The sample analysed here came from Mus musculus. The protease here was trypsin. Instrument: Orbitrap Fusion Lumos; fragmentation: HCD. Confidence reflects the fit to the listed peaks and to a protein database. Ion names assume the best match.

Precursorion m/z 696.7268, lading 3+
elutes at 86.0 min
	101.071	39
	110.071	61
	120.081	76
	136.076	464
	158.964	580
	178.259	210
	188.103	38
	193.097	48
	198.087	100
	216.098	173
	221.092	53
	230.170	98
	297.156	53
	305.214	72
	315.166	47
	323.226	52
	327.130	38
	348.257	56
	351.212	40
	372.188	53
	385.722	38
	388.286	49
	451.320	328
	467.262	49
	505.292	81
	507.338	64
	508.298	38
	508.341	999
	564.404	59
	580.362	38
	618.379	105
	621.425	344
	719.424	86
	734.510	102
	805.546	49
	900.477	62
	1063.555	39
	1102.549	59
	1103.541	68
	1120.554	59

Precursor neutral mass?
Applying (m/z − 1.00728) × 3 yields 2087.159 Da.

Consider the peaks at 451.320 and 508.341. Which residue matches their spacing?
Difference 57.021, in line with glycine (G) (residue mass 57.021).

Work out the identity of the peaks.
mz,ion
451.320,y_1
508.341,y_2
621.425,y_3
734.510,y_4
805.546,y_5
216.098,b_2
315.166,b_3
372.188,b_4
900.477,b_9
1120.554,b_11
198.087,b_2-18
297.156,b_3-18
467.262,b_5-18
1102.549,b_11-18
1103.541,b_11-17
188.103,a_2
193.097,internal-YG-28
221.092,internal-YG
101.071,imm Q
136.076,imm Y
305.214,whole tag

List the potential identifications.
NTVGLSSQLYGYALLGK[TMTpro]
Assignment confidence: 0.99

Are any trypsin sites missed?
The peptide contains none.